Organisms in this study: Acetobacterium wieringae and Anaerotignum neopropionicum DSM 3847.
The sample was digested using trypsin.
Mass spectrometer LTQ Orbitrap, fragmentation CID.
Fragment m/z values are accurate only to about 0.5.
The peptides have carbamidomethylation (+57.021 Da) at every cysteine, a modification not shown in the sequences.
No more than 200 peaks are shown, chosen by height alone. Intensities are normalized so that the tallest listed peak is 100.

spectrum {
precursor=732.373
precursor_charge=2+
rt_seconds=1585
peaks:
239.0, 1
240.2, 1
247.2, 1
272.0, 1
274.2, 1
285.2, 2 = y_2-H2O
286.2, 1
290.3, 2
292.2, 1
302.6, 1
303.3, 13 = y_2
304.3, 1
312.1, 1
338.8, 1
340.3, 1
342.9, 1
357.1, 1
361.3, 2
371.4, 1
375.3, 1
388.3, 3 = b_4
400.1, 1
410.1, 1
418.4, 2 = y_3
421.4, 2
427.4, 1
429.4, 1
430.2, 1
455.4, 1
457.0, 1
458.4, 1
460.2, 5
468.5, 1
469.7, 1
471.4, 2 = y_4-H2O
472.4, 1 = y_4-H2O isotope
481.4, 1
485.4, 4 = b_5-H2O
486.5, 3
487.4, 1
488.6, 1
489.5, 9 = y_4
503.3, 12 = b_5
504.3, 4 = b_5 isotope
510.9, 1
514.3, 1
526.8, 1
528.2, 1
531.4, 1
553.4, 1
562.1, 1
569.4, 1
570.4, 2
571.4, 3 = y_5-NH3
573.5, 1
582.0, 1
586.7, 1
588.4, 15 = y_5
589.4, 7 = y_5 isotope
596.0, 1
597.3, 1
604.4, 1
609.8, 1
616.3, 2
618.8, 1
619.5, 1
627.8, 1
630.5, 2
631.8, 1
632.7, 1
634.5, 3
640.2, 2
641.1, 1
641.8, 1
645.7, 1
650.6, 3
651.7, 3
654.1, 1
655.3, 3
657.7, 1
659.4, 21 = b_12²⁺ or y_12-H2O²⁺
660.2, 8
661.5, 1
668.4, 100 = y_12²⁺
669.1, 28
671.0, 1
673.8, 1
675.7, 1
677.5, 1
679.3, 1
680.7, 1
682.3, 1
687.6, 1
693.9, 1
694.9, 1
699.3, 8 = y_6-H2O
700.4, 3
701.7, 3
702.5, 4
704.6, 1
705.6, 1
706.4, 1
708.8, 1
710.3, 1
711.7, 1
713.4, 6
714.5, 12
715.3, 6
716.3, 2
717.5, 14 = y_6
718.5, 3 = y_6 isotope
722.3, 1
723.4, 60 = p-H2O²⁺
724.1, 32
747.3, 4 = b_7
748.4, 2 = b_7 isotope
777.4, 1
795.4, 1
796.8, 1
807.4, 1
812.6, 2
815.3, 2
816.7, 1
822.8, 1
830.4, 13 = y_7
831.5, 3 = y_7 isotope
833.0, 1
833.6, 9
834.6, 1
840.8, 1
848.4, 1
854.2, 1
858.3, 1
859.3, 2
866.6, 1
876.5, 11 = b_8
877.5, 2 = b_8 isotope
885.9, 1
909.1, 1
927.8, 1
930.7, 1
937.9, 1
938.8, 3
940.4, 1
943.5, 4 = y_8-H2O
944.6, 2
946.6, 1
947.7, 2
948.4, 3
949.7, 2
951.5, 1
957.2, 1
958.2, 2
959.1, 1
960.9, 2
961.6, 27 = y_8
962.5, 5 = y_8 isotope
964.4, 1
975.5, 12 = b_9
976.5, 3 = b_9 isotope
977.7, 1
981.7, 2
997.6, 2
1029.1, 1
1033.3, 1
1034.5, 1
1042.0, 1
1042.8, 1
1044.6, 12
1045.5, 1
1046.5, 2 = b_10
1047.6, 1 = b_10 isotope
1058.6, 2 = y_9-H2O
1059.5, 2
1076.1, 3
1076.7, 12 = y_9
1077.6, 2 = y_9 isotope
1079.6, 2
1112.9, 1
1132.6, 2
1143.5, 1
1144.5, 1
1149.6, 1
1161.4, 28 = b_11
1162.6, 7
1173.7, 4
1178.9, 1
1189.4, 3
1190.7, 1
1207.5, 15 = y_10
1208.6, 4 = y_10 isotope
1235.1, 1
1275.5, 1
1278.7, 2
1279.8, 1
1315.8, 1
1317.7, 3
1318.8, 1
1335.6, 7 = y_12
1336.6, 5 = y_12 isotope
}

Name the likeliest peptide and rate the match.
KGAMDMLEVADRK, 0.99

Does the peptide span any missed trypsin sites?
2, C-terminal to K1 and R12.

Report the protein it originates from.
R-phenyllactate dehydratase subunit alpha (fldB, A0A136WE19, Anaerotignum neopropionicum), residues 67 to 79.

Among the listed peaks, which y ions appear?
y2, y3, y4, y5, y6, y7, y8, y9, y10 and y12.

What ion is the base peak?
The peak at m/z 668.4 is assigned to y_12²⁺, which represents the last 12 residues (GAMDMLEVADRK), charge 2+.